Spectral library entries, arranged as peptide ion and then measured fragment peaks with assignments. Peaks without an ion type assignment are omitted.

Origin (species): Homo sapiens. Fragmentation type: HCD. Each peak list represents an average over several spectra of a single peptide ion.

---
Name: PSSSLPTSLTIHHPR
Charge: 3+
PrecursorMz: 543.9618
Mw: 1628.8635
mass: [157.097, 167.081, 171.113, 173.129, 175.071, 175.119, 181.096, 185.091, 187.144, 197.129, 199.107, 201.123, 215.139, 244.093, 254.113, 262.103, 268.129, 272.123, 272.171, 273.648, 286.141, 341.145, 359.155, 399.226, 409.231, 444.246, 454.230, 472.241, 480.775, 531.299, 546.290, 570.816, 579.823, 659.374, 760.419, 873.505, 960.537, 1061.587, 1158.637]
ab: [68, 17, 23, 16, 5, 51, 3, 47, 13, 4, 8, 15, 7, 43, 25, 13, 26, 4, 95, 21, 6, 25, 7, 4, 72, 19, 14, 10, 8, 12, 93, 6, 72, 50, 85, 23, 36, 24, 100]
ion: ["a2+", "b2-H2O+", "int PT-CO", "int SL-CO", "int SS", "y1+", "int PT-H2O", "b2+", "int LT-CO", "int LT-H2O", "int PT", "int SL", "int LT", "int SSS-H2O", "b3-H2O+", "int SSS", "int PTS-H2O", "b3+", "y2+", "y4++", "int PTS", "b4-H2O+", "b4+", "int SLPT", "y3+", "a5+", "b5-H2O+", "b5+", "y8++", "y9++", "y4+", "y10-H2O++", "y10++", "y5+", "y6+", "y7+", "y8+", "y9+", "y10+"]
Estimated confidence: almost certain

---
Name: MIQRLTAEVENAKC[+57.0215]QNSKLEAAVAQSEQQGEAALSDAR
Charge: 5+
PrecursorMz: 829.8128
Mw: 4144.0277
mass: [101.071, 102.055, 133.043, 173.129, 175.119, 186.088, 187.071, 200.103, 201.087, 201.123, 217.082, 217.137, 240.098, 243.134, 246.156, 258.109, 345.140, 361.183, 448.216, 472.255, 500.248, 561.300, 564.277, 632.337, 703.374, 832.417, 862.443, 862.779, 889.438, 943.505, 978.475, 987.485, 1000.477, 1017.498, 1042.571, 1051.527, 1128.535, 1145.559, 1171.619, 1172.605, 1285.660, 1328.688, 1356.697]
ab: [17, 9, 6, 28, 16, 5, 5, 7, 5, 10, 9, 8, 18, 7, 72, 9, 8, 8, 32, 7, 6, 36, 5, 52, 66, 24, 8, 18, 100, 31, 8, 8, 15, 34, 19, 5, 7, 9, 10, 14, 10, 6, 10]
ion: ["Imm-Q", "Imm-E", "Imm-C(cam)", "int LS-CO", "y1+", "int NA", "int GE", "int AQ", "int AE", "int LS", "int SE", "a2+", "int EQ-H2O", "int LE", "y2+", "int EQ", "int QSE", "y3+", "y4+", "b8++", "y10-H2O++", "y5+", "y11-H2O++", "y6+", "y7+", "y8+", "b23+++", "b23+++ 13C", "y9+", "b8+", "b17-H2O++", "b17++", "y10-NH3+", "y10+", "b9+", "b18++", "y11-NH3+", "y11+", "b10+", "b10+ 13C", "b11+", "b24++", "b12+"]
Estimated confidence: almost certain

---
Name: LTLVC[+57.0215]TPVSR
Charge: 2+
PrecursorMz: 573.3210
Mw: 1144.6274
mass: [133.043, 158.093, 175.119, 185.165, 187.108, 187.144, 197.128, 213.160, 215.139, 260.107, 262.086, 262.151, 298.176, 310.213, 314.208, 328.223, 360.179, 373.191, 399.297, 409.713, 427.292, 441.246, 458.273, 466.256, 559.320, 564.315, 701.341, 702.330, 719.351, 818.420, 931.504, 1032.551]
ab: [5, 1, 11, 18, 1, 25, 21, 8, 31, 2, 2, 3, 2, 48, 4, 5, 4, 2, 5, 3, 3, 4, 26, 2, 26, 2, 3, 3, 100, 55, 34, 6]
ion: ["Imm-C(cam)", "y1-NH3+", "y1+", "int LV-CO", "int VS", "a2+", "b2-H2O+", "int LV", "b2+", "int VC[+57.0215]", "int C[+57.0215]T", "y2+", "int TPV", "b3-H2O+", "int TLV", "b3+", "y6++", "int LVC[+57.0215]", "a4+", "y7++", "b4+", "y4-NH3+", "y4+", "y8++", "y5+", "precursor-H2O++", "y6-H2O+", "y6-NH3+", "y6+", "y7+", "y8+", "y9+"]
Estimated confidence: almost certain

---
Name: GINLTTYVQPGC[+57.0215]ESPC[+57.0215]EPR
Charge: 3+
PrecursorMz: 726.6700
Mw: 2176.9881
mass: [101.071, 133.043, 136.076, 143.118, 171.113, 175.119, 185.092, 218.059, 228.135, 272.172, 285.156, 315.112, 594.745, 649.766, 650.269, 658.299, 745.329, 874.375, 1034.404, 1091.426, 1188.477]
ab: [19, 91, 54, 49, 40, 63, 14, 9, 33, 87, 42, 13, 45, 13, 13, 78, 72, 21, 16, 22, 100]
ion: ["Imm-Q", "Imm-C(cam)", "Imm-Y", "a2+", "b2+", "y1+", "int SP", "int GC[+57.0215]", "int IN", "y2+", "b3+", "int PGC[+57.0215]", "y10++", "y11-H2O++", "y11-H2O++ 13C", "y5+", "y6+", "y7+", "y8+", "y9+", "y10+"]
Estimated confidence: almost certain